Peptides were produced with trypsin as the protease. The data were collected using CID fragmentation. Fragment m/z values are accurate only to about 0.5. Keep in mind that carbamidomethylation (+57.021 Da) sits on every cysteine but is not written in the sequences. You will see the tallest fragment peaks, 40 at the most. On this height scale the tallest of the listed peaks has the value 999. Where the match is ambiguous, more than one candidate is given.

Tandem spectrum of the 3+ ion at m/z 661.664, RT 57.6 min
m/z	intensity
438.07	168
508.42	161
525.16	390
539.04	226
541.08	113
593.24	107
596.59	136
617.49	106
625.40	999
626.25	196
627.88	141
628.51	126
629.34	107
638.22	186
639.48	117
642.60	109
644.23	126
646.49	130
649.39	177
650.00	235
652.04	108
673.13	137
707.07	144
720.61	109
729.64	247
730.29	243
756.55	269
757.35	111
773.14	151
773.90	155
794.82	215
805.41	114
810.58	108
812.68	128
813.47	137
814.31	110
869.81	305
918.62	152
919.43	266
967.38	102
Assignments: y3 = 438.07, y4 = 525.16, y5 = 638.22, y8 = 967.38, b12 2+ = 673.13, y15-NH3 2+ or y15-H2O 2+ = 869.81
Suggested sequence: KVEALDEACTDLLSYQK (90%)
Mods: only the fixed ones | Molecular formula: C85H139N21O31S | Cleavages seen: 4 of 16 | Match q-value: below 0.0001 | Precursor neutral mass: 1981.970 Da